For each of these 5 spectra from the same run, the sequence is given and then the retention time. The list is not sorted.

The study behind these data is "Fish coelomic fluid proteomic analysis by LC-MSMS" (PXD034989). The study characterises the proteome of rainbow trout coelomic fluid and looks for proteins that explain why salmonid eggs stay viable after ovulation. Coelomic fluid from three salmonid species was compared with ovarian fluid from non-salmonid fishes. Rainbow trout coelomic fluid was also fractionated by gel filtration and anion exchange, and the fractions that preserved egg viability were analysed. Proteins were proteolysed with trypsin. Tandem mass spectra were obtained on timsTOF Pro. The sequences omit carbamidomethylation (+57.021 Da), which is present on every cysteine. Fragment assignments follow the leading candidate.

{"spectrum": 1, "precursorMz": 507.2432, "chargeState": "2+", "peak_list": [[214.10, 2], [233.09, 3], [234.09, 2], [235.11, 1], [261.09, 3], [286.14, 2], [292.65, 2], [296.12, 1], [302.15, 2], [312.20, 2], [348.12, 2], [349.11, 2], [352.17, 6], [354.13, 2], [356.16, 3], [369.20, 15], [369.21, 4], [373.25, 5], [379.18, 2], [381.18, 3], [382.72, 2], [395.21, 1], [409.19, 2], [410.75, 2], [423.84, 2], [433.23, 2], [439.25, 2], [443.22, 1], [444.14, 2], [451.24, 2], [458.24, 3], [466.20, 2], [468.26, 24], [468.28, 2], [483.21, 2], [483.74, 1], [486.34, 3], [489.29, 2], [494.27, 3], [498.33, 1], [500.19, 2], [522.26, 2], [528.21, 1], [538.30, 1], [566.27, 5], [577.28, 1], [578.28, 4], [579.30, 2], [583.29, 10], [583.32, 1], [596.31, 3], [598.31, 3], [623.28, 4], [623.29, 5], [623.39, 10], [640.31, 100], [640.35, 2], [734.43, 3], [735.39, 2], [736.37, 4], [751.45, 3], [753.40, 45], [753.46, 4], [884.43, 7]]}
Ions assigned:
y3 +HGR: 369.20
y4 +V: 468.26
y5 +D: 583.29
y6 +G: 640.31
y7 +I: 753.40
y8 +M: 884.43
b2 +EM: 261.09
y3-17: 352.17
y4-17: 451.24
y5-17: 566.27
y6-17: 623.28
y7-18: 735.39
y7-17: 736.37
b3-18: 356.16
b5-18: 528.21
a2: 233.09
internal IGD: 286.14
internal MIG: 302.15
Rank 1: EMIGDVHGR
ID confidence: very strong, 99%
Probable co-eluting peptide: DM[+15.9949]QHLVVR, 2+, precursor 507.26. Ions: y3 373.25, y4 486.34, y5 623.39, y6 751.45
tR = 11.3 min

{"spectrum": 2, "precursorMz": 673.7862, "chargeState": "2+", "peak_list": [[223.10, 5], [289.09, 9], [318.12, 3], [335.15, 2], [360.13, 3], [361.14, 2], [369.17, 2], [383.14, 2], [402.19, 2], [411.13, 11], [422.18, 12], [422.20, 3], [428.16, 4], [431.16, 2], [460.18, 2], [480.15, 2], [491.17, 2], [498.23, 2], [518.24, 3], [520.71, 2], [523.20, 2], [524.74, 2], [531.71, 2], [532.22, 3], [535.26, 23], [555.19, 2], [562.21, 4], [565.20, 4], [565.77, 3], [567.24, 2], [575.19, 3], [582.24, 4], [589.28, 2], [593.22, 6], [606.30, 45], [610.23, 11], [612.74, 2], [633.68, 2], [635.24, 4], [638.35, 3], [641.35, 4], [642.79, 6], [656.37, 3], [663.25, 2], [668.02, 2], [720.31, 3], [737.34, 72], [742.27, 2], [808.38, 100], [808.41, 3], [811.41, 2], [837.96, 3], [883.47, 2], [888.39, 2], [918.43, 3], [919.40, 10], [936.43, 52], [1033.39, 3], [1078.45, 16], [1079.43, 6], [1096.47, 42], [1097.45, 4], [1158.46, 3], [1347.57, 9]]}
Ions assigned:
y2 +CR: 335.15
y3 +S: 422.18
y4 +L: 535.26
y5 +A: 606.30
y6 +M: 737.34
y6(2+): 369.17
y7 +A: 808.38
y8 +Q: 936.43
y9 +C: 1096.47
b3 +SYC: 411.13
b5 +QA: 610.23
y2-17: 318.12
y4-17: 518.24
y5-17: 589.28
y6-17: 720.31
y8-18: 918.43
y8-17: 919.40
y9-18: 1078.45
y9-17: 1079.43
a2: 223.10
a3: 383.14
internal CQ: 289.09
internal CQA: 360.13
internal CQAM: 491.17
Rank 1: SYCQAMALSCR
ID confidence: very strong, 99%
tR = 32.4 min

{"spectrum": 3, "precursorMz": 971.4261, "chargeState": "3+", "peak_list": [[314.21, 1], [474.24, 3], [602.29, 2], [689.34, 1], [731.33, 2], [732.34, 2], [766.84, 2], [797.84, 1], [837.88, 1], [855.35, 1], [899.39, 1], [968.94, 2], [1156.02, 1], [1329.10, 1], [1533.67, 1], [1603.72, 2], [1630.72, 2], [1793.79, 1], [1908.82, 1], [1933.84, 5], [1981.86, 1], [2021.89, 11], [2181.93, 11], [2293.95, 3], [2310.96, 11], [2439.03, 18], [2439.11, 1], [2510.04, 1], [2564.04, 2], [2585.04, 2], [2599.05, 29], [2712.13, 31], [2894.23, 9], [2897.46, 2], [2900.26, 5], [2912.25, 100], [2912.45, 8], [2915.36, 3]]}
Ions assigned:
y6: 689.34
y13(2+): 766.84
y14 +A: 1603.72
y15(2+) +A: 837.88
y18 +SPY: 2021.89
y19 +C: 2181.93
y20 +E: 2310.96
y21 +Q: 2439.03
y22 +C: 2599.05
y23 +L: 2712.13
b3 +SIL: 314.21
b4 +C: 474.24
b5 +Q: 602.29
b6 +E: 731.33
b14: 1630.72
b15 +Y: 1793.79
b16 +D: 1908.82
b22: 2510.04
y20-17: 2293.95
precursor: 2912.25
Rank 1: SILCQECSPYAAHLYDAEDANTPMR
ID confidence: very strong, 99%
tR = 64.9 min

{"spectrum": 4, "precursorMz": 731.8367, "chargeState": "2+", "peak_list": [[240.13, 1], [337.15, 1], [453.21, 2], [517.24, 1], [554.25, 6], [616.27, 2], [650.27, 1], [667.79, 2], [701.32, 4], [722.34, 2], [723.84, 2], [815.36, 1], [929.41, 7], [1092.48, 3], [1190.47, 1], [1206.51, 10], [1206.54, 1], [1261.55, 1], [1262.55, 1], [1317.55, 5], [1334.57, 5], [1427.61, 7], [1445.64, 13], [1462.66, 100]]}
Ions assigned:
y3 +YDR: 453.21
y4 +T: 554.25
y5 +F: 701.32
y6 +N: 815.36
y7 +N: 929.41
y8 +Y: 1092.48
y9 +N: 1206.51
y10 +Q: 1334.57
y10(2+): 667.79
y10-17: 1317.55
b2-17: 240.13
b4-17: 517.24
precursor: 1462.66
Rank 1: KQNYNNFTYDR
ID confidence: very strong, 99%
tR = 18.2 min

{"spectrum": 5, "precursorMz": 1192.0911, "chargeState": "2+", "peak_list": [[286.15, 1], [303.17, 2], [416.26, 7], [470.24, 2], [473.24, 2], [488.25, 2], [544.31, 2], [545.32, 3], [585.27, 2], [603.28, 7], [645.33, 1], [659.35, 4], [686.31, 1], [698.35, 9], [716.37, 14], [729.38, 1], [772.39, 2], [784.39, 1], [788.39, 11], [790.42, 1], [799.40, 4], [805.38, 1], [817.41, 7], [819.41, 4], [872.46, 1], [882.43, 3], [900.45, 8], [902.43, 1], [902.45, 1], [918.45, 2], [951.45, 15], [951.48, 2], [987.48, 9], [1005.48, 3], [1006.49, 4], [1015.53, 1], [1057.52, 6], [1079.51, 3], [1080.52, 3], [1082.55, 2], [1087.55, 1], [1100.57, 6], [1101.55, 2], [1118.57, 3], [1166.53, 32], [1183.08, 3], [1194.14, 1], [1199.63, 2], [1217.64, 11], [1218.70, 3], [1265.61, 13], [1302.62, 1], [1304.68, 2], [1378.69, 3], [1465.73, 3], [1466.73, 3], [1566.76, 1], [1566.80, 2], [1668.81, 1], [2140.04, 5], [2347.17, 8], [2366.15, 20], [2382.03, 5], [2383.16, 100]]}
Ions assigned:
y2 +QR: 303.17
y3 +L: 416.26
y4 +Q: 544.31
y5 +D: 659.35
y6 +E: 788.39
y7 +Y: 951.45
y8 +Q: 1079.51
y9 +S: 1166.53
y10 +V: 1265.61
y11 +L: 1378.69
y12 +S: 1465.73
y13 +T: 1566.76
y18: 2140.04
b5: 488.25
b6 +D: 603.28
b7 +I: 716.37
b8 +T: 817.41
b9 +T: 918.45
b10 +S: 1005.48
b11 +L: 1118.57
b12 +V: 1217.64
b13 +S: 1304.68
y2-17: 286.15
y15-17(2+): 882.43
b5-18: 470.24
b6-18: 585.27
b7-18: 698.35
b8-18: 799.40
b9-18: 900.45
b10-18: 987.48
b11-18: 1100.57
b12-18: 1199.63
precursor-18(2+): 1183.08
precursor: 2383.16
internal IMDI: 473.24
b10 M+1: 1006.49
y8 M+1: 1080.52
y12 M+1: 1466.73
Rank 1: AATIMDITTSLVSQYEDQLQR
ID confidence: very strong, 99%
tR = 96.9 min